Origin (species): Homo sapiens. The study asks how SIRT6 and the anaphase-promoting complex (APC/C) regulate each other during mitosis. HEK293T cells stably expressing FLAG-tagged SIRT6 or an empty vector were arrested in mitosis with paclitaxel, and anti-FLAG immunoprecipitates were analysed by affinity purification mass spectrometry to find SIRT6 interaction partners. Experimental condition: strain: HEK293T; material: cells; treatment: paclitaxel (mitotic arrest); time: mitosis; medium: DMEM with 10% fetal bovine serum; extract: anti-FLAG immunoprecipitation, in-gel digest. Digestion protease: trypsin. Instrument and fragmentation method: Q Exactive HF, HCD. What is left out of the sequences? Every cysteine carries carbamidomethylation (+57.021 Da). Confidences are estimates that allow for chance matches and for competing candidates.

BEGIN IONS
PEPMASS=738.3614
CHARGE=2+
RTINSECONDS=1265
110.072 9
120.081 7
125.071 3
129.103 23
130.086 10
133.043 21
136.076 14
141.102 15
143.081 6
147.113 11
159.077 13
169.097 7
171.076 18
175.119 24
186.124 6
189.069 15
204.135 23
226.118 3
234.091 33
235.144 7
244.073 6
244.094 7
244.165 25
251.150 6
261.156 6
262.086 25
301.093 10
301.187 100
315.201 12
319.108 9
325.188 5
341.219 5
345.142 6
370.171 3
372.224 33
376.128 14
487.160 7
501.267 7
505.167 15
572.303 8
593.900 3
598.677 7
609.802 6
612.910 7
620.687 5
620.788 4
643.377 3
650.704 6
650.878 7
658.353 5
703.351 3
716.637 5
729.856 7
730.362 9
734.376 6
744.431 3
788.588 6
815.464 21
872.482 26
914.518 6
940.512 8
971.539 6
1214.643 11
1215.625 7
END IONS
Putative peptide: no peptide assigned
Precursor neutral mass: 1474.708 Da